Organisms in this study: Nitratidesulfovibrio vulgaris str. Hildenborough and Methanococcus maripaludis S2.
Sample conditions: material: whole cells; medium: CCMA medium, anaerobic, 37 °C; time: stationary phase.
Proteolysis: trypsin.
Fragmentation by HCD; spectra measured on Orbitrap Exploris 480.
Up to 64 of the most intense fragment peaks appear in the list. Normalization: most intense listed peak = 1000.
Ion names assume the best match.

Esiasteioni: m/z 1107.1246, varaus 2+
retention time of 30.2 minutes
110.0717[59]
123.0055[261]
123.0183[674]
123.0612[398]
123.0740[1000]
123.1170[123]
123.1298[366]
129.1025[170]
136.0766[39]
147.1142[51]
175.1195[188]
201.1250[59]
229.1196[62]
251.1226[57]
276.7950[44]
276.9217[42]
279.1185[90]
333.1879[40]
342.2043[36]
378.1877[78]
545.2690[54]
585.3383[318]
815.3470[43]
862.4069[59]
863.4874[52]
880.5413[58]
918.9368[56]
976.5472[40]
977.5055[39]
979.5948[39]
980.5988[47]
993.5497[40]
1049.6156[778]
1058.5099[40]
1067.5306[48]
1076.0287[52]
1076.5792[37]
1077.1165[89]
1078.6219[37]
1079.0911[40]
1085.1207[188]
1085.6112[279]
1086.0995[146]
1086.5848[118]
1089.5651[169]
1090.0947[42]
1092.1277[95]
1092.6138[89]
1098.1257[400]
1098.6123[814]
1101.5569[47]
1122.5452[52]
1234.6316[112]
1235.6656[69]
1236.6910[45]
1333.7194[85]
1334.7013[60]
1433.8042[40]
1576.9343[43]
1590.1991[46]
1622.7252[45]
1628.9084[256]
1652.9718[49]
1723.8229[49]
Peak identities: 175.1195 -> y1 +R, 333.1879 -> y3 +AS, 977.5055 -> y9, 1234.6316 -> y12 +GSL, 1333.7194 -> y13 +V, 1628.9084 -> y16 +PVV, 1049.6156 -> y20(2+), 229.1196 -> b2 +DI, 342.2043 -> b3 +L, 585.3383 -> b5 +SR, 880.5413 -> b8 +PVV, 979.5948 -> b9 +V, 976.5472 -> b19(2+), 545.2690 -> y5-NH3, 1433.8042 -> b14-H2O, 201.1250 -> a2, 1098.1257 -> precursor-H2O(2+), 1098.6123 -> precursor-NH3(2+), 980.5988 -> b9+i
Sequence: DILSRPVVVGSLNTSITQASR (99%)
Modified residues: none; Calculated monoisotopic mass: 2212.2175 Da; Explained intensity: 38%; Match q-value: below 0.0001; Protein: CBS domain-containing protein (MMP1359, Q6LXJ1); Order not fixed by the main ion series: S4-R5, P6-V8, G10-L12, N13-Q18